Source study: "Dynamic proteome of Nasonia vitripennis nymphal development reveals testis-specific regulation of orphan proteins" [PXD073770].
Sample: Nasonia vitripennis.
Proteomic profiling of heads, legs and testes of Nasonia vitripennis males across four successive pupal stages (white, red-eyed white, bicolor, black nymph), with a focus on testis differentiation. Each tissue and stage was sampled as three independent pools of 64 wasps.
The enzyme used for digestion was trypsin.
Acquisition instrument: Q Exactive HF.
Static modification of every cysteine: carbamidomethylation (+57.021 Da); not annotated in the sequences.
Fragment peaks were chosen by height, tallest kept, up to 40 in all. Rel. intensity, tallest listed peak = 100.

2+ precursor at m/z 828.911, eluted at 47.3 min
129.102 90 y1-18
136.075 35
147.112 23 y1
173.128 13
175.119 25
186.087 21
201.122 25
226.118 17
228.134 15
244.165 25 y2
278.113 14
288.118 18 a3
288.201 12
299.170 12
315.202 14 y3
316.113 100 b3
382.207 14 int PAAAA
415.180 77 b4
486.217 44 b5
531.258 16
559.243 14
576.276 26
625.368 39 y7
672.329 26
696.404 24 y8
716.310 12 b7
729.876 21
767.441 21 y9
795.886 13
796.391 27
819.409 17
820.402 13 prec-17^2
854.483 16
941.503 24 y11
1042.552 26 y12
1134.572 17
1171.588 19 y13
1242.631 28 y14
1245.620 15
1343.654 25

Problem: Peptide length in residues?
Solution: It has 18 residues.

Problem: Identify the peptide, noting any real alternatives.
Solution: [Acetyl]-SDAVAETSSAAPAAAAPK (confident)

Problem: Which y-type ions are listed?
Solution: y1, y2, y3, y7, y8, y9, y11, y12, y13 and y14.

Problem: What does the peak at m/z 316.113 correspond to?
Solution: The peak at m/z 316.113 comes from b3, that is, the first 3 residues (SDA), charge 1+.

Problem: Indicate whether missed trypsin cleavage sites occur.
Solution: Missed sites: 0.